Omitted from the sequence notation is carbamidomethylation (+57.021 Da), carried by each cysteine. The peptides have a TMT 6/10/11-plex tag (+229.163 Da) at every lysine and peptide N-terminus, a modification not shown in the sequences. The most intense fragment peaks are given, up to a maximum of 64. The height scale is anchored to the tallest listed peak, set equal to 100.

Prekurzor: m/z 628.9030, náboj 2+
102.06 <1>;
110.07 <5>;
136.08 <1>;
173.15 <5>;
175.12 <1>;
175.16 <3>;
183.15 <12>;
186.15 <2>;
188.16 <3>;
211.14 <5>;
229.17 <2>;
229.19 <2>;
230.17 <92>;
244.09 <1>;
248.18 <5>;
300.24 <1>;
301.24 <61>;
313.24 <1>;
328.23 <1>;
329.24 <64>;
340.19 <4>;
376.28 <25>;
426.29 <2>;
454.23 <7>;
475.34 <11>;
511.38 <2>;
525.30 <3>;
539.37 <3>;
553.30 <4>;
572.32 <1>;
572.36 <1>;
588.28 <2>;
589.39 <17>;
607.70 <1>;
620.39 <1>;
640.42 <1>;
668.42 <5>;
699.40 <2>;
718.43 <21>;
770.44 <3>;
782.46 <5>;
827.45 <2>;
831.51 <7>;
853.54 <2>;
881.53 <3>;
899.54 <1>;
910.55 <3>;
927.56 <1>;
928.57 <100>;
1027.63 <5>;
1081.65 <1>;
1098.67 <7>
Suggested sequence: VPIENVK (confident, 99%)
Elemental formula: C52[13C]8H103N11[15N]2O15 | Calculated monoisotopic mass: 1255.7906 Da | Precursor error: +0.7 ppm | Matched intensity: 88% | Cleavages seen: 6 of 6 | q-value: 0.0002 | Precursor neutral mass: 1255.791 Da | Order not shown by the fragments: none
Assignments: 102.06 = Imm-E; 183.15 = internal-PI-CO; 211.14 = internal-PI; 230.17 = whole tag; 244.09 = internal-EN; 301.24 = a1; 329.24 = b1; 340.19 = internal-PIE; 376.28 = y1; 426.29 = b2; 454.23 = internal-PIEN; 475.34 = y2; 511.38 = a3; 539.37 = b3; 553.30 = internal-PIENV; 572.36 = y3-NH3; 589.39 = y3; 620.39 = prec-NH3 2+; 640.42 = a4; 668.42 = b4; 718.43 = y4; 782.46 = b5; 831.51 = y5; 853.54 = a6; 881.53 = b6; 910.55 = y6-H2O; 928.57 = y6

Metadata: Taxonomy: Staphylococcus aureus. Recorded for this sample: tmt mix: ticagrelor doses and temperatures (2D thermal proteome profiling). Digestion of the proteins employed trypsin. Instrument = Q Exactive.